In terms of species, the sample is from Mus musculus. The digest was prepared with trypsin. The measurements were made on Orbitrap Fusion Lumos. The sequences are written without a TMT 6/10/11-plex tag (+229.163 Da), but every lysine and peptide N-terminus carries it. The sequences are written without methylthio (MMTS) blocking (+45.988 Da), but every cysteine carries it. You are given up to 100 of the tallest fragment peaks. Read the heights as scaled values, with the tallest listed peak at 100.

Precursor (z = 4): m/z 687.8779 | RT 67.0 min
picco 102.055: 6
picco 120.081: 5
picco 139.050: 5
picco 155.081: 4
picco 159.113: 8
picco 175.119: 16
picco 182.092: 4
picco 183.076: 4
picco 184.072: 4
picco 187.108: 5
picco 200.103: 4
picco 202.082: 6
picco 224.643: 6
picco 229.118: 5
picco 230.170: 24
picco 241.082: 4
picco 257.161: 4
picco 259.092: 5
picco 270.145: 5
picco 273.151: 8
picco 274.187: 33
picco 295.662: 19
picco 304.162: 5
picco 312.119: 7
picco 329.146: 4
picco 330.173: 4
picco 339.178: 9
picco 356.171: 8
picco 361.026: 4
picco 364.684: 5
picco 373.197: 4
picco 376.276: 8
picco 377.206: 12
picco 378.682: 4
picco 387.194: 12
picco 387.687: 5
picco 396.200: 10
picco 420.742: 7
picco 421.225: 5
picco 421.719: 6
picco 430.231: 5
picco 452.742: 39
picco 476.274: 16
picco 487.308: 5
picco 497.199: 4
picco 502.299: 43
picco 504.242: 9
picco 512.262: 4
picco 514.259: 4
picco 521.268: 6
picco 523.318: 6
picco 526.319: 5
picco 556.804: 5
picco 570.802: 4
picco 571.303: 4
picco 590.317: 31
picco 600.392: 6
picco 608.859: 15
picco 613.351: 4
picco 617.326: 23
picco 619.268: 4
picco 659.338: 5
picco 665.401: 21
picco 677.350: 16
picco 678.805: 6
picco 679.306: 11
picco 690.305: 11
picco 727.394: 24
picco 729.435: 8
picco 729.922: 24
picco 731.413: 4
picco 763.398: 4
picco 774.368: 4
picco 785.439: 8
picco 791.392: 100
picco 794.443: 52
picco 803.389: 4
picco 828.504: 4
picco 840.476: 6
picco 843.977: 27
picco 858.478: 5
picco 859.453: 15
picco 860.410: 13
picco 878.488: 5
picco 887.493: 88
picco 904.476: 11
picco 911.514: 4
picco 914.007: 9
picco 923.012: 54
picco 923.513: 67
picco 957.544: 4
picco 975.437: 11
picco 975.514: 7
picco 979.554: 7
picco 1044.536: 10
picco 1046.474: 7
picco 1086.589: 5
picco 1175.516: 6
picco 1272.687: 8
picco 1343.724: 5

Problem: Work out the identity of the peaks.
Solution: imm(E) = 102.06, internal SV-CO = 159.11, y1 = 175.12, internal NS-H2O = 184.07, internal SV = 187.11, internal NS = 202.08, internal VE = 229.12, whole tag = 230.17, internal EE-H2O = 241.08, y2-NH3 = 257.16, internal EE = 259.09, y2 = 274.19, b1 = 377.21, y7-H2O++ = 421.23, y7-NH3++ = 421.72, y7++ = 430.23, b2 = 476.27, internal KE = 487.31, y4 = 502.30, b3-CH4SO = 526.32, b3 = 590.32, internal ELK = 600.39, y8++ = 608.86, b4-CH4SO = 613.35, y5 = 617.33, b4-H2O = 659.34, y9++ = 665.40, b4 = 677.35, b5-CH4SO = 727.39, internal EELK = 729.44, y10++ = 729.92, a5 = 763.40, b5-NH3 = 774.37, y11-H2O++ = 785.44, b5 = 791.39, y11++ = 794.44, b6-CH4SO = 840.48, y12++ = 843.98, y7 = 859.45, y13-H2O++ = 878.49, y13++ = 887.49, b6 = 904.48, b7-CH4SO = 911.51, y14-H2O++ = 914.01, y14++ = 923.01, y14++ isotope = 923.51, b7 = 975.51, y15++ = 979.55, b8-H2O = 1044.54

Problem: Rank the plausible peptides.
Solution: M[Oxidation]VNSNLASVEELKEIDVEVR
Posterior probability: 0.99
Other candidates: none found

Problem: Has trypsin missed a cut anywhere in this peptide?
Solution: The chain stayed uncut after K13, which makes 1.

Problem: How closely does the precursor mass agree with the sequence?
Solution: The theoretical m/z is 687.8768, which gives an error of +1.6 ppm.